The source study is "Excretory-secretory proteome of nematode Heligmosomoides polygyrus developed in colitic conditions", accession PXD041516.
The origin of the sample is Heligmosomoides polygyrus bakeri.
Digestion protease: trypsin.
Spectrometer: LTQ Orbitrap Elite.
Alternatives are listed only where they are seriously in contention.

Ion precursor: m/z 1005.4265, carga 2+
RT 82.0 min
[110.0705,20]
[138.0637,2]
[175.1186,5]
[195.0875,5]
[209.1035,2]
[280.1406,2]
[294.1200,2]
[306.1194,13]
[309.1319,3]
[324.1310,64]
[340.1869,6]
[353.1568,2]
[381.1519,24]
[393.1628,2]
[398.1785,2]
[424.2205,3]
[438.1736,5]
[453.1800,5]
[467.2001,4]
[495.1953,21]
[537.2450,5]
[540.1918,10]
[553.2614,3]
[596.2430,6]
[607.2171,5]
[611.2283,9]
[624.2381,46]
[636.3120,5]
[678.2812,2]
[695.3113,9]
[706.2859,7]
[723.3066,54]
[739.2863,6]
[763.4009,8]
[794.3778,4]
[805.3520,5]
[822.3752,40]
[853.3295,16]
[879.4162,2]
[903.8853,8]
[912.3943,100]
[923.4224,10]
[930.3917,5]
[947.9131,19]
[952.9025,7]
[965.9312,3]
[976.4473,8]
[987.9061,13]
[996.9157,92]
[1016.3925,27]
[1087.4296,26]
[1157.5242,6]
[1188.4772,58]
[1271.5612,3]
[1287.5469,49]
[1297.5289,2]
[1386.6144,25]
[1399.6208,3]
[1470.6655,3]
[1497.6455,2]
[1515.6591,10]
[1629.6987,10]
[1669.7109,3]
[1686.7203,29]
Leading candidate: DAHGNEVVTAYNQASEC[+45.9877]R
Match confidence: 99%
Modified residues: methylthio (MMTS) blocking on C17 | Elemental formula: C80H124N26O31S2 | Calculated mass: 2008.8367 Da | Cleavages seen: 15 of 17 | Organism: Heligmosomoides polygyrus | Neutral mass: 2008.838 Da
Annotated peaks:
imm. H	110.0705
y1	175.1186
int. HG	195.0875
int. AH	209.1035
b3-H2O	306.1194
int. HGN	309.1319
b3	324.1310
a4	353.1568
b4	381.1519
int. HGNE	438.1736
a5	467.2001
b5	495.1953
y4	540.1918
a6	596.2430
b6-NH3	607.2171
y5	611.2283
b6	624.2381
a7	695.3113
b7-NH3	706.2859
b7	723.3066
y6	739.2863
a8	794.3778
b8-NH3	805.3520
b8	822.3752
y7	853.3295
y16-NH3(2+)	903.8853
y16(2+)	912.3943
b9	923.4224
y17(2+)	947.9131
b10-H2O	976.4473
precursor-NH3(2+)	996.9157
y8	1016.3925
y9	1087.4296
b11	1157.5242
y10	1188.4772
b12	1271.5612
y11	1287.5469
y12	1386.6144
b13	1399.6208
b14	1470.6655
y13-H2O	1497.6455
y13	1515.6591
y14	1629.6987
b16-NH3	1669.7109